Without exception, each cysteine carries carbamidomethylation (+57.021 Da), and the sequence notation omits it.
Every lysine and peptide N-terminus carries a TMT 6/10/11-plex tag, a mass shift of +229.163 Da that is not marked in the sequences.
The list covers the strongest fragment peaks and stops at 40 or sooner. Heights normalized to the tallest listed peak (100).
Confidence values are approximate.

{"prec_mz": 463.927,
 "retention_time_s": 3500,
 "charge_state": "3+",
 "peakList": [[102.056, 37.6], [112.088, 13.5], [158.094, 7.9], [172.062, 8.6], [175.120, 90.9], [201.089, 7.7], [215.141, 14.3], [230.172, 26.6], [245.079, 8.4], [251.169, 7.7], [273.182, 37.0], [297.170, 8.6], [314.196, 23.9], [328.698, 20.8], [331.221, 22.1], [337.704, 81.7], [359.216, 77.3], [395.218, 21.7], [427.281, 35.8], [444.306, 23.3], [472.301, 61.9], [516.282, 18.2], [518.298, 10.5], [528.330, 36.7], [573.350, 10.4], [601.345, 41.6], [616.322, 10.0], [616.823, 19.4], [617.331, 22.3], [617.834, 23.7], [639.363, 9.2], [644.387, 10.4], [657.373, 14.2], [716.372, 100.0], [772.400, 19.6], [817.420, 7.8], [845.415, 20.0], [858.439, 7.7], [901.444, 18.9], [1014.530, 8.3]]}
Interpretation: EIEDETLRR
ID confidence: 0.99
Backbone bonds with an ion: 8 of 8
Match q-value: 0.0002
Organism: Desulfitobacterium hafniense
Matched peaks:
716.372	b4
175.120	y1
337.704	y5²⁺
359.216	b1
472.301	b2
601.345	b3
102.056	imm(E)
273.182	y4²⁺
528.330	y4-NH3
427.281	y3-NH3
230.172	intact tag
314.196	y2-NH3
444.306	y3
331.221	y2
395.218	y6²⁺
328.698	y5-H2O²⁺
845.415	b5
772.400	y6-NH3
901.444	y7-NH3
516.282	y8²⁺
215.141	TL internal
657.373	y5-NH3
112.088	imm(R-NH3)
573.350	a3
245.079	ED internal
1014.530	y8-NH3
158.094	y1-NH3
817.420	a5

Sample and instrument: The sample was taken from Desulfitobacterium hafniense DCB-2. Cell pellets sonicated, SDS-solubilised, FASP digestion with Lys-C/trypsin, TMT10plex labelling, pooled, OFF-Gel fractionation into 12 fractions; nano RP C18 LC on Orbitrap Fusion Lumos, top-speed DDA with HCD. Sample conditions: strain: DCB-2; material: cells; extract: OFF-Gel peptide fraction; fraction: 01. The proteins were cleaved with trypsin. The instrument in this experiment was Orbitrap Fusion Lumos; ions were fragmented by HCD.